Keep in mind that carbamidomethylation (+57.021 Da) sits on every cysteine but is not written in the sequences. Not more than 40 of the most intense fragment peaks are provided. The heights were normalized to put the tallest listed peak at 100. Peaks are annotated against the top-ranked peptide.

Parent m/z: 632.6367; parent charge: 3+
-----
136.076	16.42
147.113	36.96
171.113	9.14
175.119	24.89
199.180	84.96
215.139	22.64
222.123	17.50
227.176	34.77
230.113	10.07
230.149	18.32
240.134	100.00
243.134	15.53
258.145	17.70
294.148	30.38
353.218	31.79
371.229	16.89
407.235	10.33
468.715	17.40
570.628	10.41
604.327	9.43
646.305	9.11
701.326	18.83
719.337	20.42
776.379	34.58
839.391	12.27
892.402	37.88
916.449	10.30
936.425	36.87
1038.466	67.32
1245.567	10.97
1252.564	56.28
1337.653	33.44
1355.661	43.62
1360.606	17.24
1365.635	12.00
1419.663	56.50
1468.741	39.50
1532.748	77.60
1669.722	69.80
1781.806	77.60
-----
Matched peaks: 199.180 -> a2, 1669.722 -> y15, 1038.466 -> y9, 147.113 -> y1, 227.176 -> b2, 776.379 -> y7, 258.145 -> y2-H2O, 604.327 -> y5
Putative peptide: ILADETSQFN(deam)GDAEKEK
Reliability: about even, 60%
Could also be: anything else - about even, 40%
Neutral mass: 1894.888 Da

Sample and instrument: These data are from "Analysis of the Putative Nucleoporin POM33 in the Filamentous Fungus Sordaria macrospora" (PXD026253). The origin of the sample is Sordaria macrospora. Mycelium grown 3 d in liquid BMM; anti-TagRFP-T immunoprecipitation on Protein G Dynabeads; SDS-PAGE, lanes cut into 4 pieces, tryptic in-gel digestion, C18 StageTips; nanoLC C18 94 min gradient, Q Exactive HF, top10 HCD DDA; MaxQuant LFQ. Enzymatic digestion was performed using trypsin. Measured on Q Exactive HF. Fragment m/z values are singly charged equivalents where a charge could be assigned, and as recorded otherwise.